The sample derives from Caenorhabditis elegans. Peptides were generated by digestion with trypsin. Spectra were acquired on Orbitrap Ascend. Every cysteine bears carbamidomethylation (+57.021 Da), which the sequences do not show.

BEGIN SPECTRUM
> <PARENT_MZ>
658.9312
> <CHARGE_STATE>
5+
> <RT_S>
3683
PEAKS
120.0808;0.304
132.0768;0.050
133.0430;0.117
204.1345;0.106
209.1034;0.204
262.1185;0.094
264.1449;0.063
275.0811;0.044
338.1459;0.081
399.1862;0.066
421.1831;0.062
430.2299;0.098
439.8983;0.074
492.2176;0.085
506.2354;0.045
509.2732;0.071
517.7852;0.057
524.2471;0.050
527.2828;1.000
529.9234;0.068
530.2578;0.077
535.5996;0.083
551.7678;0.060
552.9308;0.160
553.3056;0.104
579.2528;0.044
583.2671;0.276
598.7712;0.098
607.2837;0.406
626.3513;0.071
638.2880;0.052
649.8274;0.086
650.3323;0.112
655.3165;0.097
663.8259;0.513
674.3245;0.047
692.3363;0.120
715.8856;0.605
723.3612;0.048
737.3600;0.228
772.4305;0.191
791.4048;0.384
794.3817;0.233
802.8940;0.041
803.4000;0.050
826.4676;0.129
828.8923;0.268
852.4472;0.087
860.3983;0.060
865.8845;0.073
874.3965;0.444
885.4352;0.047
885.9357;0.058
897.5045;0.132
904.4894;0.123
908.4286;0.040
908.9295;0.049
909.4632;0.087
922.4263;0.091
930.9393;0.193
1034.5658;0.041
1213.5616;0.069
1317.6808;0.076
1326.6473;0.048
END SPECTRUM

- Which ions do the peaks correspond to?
  y2 +GK: 204.1345
y4 +PE: 430.2299
y5 +P: 527.2828
y5++: 264.1449
y6 +V: 626.3513
y8 +SL: 826.4676
y9 +A: 897.5045
y10 +H: 1034.5658
y10++: 517.7852
y11++ +A: 553.3056
y13 +PD: 1317.6808
y13+++: 439.8983
y14++ +L: 715.8856
y15++ +L: 772.4305
y16++ +C: 852.4472
y17++ +N: 909.4632
b2 +AH: 209.1034
b3 +E: 338.1459
b5 +SV: 524.2471
b6 +N: 638.2880
b11: 1213.5616
b11++: 607.2837
b12 +I: 1326.6473
b12++: 663.8259
b13++ +F: 737.3600
b14++ +N: 794.3817
b14+++: 529.9234
b15++ +C: 874.3965
b15+++: 583.2671
b16++ +L: 930.9393
y5-H2O: 509.2732
y13-H2O++: 650.3323
b5-H2O: 506.2354
b11-NH3++: 598.7712
b15-NH3++: 865.8845
b16-NH3++: 922.4263
internal FN: 262.1185
internal NC: 275.0811
internal PDAH: 421.1831
internal PDAHA: 492.2176
internal PDAHAS: 579.2528
imm. F: 120.0808
imm. C(cam): 133.0430
b14+++ isotope: 530.2578

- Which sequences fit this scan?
  * AHESVNKDFGQIFNCLLPDAHASLVPPEGK	0.99

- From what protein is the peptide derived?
  Mitotic chromosome and X-chromosome-associated protein mix-1 (mix-1, Q09591), residues 1048 to 1077.